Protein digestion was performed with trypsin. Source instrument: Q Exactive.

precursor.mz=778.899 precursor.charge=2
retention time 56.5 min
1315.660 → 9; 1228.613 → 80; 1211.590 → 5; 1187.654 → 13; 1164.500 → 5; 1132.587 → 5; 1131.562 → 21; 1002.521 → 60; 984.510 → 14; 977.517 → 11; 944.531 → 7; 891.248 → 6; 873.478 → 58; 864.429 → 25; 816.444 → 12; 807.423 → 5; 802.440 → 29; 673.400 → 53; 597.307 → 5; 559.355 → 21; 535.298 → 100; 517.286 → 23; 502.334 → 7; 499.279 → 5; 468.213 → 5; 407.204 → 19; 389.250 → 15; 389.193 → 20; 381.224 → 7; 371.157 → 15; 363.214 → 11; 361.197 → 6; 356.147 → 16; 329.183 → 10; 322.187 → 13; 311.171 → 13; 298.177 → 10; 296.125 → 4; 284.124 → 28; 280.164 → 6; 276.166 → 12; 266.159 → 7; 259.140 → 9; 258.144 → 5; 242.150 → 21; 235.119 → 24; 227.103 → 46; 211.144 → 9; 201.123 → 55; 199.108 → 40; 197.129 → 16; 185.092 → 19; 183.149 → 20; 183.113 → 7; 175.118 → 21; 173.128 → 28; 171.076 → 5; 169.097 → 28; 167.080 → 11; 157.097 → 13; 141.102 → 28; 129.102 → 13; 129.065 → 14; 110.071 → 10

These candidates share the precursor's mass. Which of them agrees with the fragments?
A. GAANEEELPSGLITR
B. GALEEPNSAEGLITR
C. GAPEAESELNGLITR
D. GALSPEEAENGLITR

Best fit: D
Matched b and y fragment ions: 6 for A, 8 for B, 7 for C and 14 for D.

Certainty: very high, 99%
Peaks accounted for: 129.065 is b(2) | 175.118 is y(1) | 242.150 is b(3) | 259.140 is y(2)-NH3 | 276.166 is y(2) | 280.164 is internal LSP-H2O | 298.177 is internal LSP | 311.171 is b(4)-H2O | 329.183 is b(4) | 356.147 is internal PEE | 389.250 is y(3) | 502.334 is y(4) | 559.355 is y(5) | 673.400 is y(6) | 802.440 is y(7) | 873.478 is y(8) | 984.510 is y(9)-H2O | 1002.521 is y(9) | 1131.562 is y(10) | 1211.590 is y(11)-NH3 | 1228.613 is y(11)